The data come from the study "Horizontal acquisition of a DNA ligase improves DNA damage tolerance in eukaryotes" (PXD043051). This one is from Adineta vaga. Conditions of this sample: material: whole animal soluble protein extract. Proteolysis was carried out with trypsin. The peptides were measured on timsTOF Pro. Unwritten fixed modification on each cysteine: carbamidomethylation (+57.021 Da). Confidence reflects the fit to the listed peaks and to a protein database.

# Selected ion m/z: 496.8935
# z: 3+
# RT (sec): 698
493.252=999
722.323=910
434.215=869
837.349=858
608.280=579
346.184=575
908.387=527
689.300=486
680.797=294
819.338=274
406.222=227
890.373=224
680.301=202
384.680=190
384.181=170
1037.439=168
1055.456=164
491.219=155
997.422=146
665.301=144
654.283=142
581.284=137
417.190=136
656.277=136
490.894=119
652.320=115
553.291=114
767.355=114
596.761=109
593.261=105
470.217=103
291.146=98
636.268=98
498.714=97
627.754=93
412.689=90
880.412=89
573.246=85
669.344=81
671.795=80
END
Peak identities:
- 346.184: y3
- 493.252: y4
- 608.280: y5
- 665.301: y6
- 722.323: y7
- 837.349: y8
- 908.387: y9
- 1055.456: y10
- 596.761: y11 2+
- 434.215: b4
- 581.284: b5
- 291.146: b5 2+
- 652.320: b6
- 767.355: b7
- 384.181: b7 2+
- 412.689: b8 2+
- 498.714: b10 2+
- 819.338: y8-H2O
- 890.373: y9-H2O
- 1037.439: y10-H2O
- 636.268: y12-H2O 2+
- 417.190: b4-NH3
- 406.222: a4
- 553.291: a5
- 490.894: precursor-H2O 3+
- 491.219: precursor-NH3 3+
Candidate peptides:
1) KAN[Ammonia-loss]HFADGGDFGNR (prob. 25%)